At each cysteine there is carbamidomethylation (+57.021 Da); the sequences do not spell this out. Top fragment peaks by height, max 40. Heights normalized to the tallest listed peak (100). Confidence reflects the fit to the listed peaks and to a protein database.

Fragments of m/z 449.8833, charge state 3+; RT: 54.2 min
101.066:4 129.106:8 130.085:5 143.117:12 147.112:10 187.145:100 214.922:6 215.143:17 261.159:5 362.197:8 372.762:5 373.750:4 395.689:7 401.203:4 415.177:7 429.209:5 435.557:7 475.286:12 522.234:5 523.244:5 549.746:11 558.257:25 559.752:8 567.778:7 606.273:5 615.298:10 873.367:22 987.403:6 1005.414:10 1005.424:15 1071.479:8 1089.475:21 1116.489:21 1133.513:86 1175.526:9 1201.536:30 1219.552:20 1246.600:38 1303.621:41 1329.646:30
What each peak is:
a2	187.145
y10	1133.513
y11	1246.600
b11	1201.536
y10-H2O++	558.257
b8	873.367
y10-NH3	1116.489
b2	215.143
y4	475.286
y11-NH3++	615.298
y1	147.112
y3	362.197
y1-NH3	130.085
y2	261.159
Candidates:
  TLAFTSVDLTNK plus a calcium ion in place of two protons (+37.947 Da), site not determined	0.90
Protein match: Acyl-coenzyme A thioesterase 13 (ACOT13, H2QSD9)
Species: Pan troglodytes
Observed mass: 1346.628 Da

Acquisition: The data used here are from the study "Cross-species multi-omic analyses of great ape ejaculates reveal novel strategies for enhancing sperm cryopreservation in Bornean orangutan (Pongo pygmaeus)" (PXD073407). Organisms in this study: Pan troglodytes and Pongo pygmaeus. The sample: material: sperm cells. Proteins were digested with trypsin. Instrument: Orbitrap Fusion.